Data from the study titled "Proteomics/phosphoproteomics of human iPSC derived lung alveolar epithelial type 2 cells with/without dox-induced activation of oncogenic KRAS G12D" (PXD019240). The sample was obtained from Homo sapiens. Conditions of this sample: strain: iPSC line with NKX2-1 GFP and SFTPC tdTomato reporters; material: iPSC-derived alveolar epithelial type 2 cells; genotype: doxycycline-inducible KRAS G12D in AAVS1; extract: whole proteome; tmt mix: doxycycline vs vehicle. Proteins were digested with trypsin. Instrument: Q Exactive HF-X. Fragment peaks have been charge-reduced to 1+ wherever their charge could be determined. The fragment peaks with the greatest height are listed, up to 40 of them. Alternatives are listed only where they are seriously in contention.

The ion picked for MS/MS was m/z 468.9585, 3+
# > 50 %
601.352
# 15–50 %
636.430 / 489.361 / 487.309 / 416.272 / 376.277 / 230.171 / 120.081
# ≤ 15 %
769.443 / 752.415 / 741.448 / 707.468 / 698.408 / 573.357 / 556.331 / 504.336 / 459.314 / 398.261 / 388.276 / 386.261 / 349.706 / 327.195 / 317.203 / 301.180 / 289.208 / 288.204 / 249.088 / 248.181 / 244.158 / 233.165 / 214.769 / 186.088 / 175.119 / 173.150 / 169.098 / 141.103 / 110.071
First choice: [TMT6plex]-SVANPAFLK[TMT6plex] (very high, 99%)
Formula: C60[13C]8H111N13[15N]2O16
Monoisotopic mass: 1403.8542 Da
Bond coverage: 8 of 8
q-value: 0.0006
Precursor neutral mass: 1403.854 Da
Order taken from the database: none
Fragment ions:
  120.08 imm F
  141.10 int. PA-CO
  169.10 int. PA
  186.09 int. AN
  230.17 tag ion
  289.21 a1
  317.20 b1
  376.28 y1
  388.28 a2
  398.26 b2-H2O
  416.27 b2
  459.31 a3
  487.31 b3
  489.36 y2
  573.36 a4
  601.35 b4
  636.43 y3
  698.41 b5
  707.47 y4
  741.45 a6
  752.42 b6-NH3
  769.44 b6